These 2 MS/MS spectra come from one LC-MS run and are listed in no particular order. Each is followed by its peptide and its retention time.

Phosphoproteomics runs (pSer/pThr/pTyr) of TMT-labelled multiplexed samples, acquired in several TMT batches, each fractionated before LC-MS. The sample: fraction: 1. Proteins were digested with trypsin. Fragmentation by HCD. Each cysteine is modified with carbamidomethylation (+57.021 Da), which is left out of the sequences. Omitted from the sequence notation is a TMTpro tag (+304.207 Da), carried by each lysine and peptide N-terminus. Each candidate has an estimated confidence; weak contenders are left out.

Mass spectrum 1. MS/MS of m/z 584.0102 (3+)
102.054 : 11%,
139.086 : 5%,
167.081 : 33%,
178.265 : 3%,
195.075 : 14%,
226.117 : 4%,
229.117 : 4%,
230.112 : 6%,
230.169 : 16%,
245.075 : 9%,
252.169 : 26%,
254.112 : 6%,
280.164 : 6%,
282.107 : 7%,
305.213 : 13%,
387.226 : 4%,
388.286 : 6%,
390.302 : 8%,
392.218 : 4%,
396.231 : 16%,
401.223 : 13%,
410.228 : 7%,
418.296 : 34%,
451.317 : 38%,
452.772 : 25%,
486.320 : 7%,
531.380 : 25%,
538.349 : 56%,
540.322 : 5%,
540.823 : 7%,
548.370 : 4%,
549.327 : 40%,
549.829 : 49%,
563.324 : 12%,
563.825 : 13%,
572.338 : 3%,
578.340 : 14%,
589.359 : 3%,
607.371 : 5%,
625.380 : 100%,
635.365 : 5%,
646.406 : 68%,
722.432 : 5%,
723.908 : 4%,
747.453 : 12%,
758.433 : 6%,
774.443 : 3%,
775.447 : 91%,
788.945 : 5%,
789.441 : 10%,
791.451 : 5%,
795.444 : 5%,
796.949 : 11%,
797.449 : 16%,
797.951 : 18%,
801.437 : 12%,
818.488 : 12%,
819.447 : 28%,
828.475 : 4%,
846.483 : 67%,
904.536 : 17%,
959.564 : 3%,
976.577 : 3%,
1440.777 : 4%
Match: LLDEALS[-18.0106]PSSK
Confidence: probable
Annotation:
102.054 immonium E
139.086 S[-18.0106]P-CO internal
167.081 S[-18.0106]P internal
229.117 LD internal
245.075 DE internal
254.112 S[-18.0106]PS internal
280.164 LS[-18.0106]P internal
305.213 tag ion
387.226 y5-H2O++
390.302 a1
396.231 y5++
418.296 b1
451.317 y1
452.772 y6++
531.380 b2
538.349 y2
607.371 y3-H2O
625.380 y3
646.406 b3
722.432 y4
747.453 a4
775.447 b4
791.451 y5
818.488 a5
828.475 b5-H2O
846.483 b5
904.536 y6
959.564 b6
RT (min): 119.8

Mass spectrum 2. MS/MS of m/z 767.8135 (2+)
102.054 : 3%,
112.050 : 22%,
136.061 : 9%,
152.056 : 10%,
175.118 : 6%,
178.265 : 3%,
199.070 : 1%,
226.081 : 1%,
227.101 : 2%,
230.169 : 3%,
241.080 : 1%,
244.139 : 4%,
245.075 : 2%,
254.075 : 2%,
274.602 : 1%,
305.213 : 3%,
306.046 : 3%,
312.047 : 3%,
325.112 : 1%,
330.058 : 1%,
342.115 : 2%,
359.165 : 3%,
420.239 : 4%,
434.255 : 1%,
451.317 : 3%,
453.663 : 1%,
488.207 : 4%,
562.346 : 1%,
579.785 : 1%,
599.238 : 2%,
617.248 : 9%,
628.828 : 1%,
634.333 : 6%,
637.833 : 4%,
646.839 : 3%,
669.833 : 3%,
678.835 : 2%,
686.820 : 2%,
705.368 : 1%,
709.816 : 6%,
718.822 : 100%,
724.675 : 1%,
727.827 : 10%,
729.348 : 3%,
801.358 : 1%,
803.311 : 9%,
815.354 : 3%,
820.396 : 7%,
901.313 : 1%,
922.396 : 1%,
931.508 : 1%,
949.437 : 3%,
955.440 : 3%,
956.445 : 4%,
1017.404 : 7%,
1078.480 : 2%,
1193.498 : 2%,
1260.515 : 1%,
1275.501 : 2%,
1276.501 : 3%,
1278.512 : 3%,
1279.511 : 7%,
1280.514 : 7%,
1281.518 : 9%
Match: DVDADEEDS[+79.9663]R
Confidence: secure
Annotation:
102.054 immonium E
175.118 y1
244.139 y2-H3PO4
245.075 DE internal
305.213 tag ion
342.115 y2
359.165 y3-H3PO4
420.239 b1
488.207 y4-H3PO4
617.248 y5-H3PO4
634.333 b3
705.368 b4
718.822 prec-H3PO4++
803.311 y7-H3PO4
820.396 b5
949.437 b6
1017.404 y9-H3PO4
1078.480 b7
1193.498 b8
RT (min): 33.5